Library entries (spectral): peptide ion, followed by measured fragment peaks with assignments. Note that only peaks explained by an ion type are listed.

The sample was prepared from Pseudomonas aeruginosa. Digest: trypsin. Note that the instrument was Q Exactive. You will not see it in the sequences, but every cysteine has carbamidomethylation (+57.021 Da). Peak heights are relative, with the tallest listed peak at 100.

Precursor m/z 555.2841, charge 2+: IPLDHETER
(996.477,100) y8, (183.150,25) a2, (86.097,24) imm(L/I), (786.339,23) y6, (671.311,16) y5
(175.119,11) y1, (110.072,10) imm(H), (211.144,9) b2, (899.421,8) y7, (534.252,8) y4
(326.171,8) int PLD, (450.214,6) y7^2, (405.210,6) y3, (978.464,5) y8-H2O, (336.159,3) y5^2
(546.280,2) p-H2O^2, (84.045,2) imm(E-H2O), (439.255,2) b4
Confidence in the match: almost certain, 99%

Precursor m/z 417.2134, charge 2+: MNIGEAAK
(104.053,100) imm(M), (246.091,26) b2, (475.252,13) y5, (86.097,9) imm(L/I), (129.103,8) y1-H2O
(147.113,8) y1, (229.065,8) b2-NH3, (258.109,6) int GEA, (289.187,6) y3, (84.081,5) imm(K-NH3)
(130.087,5) y1-NH3, (200.140,4) y2-H2O, (218.150,4) y2, (218.096,3) a2, (588.336,1) y6
(228.135,1) int NI
Confidence in the match: almost certain, 99%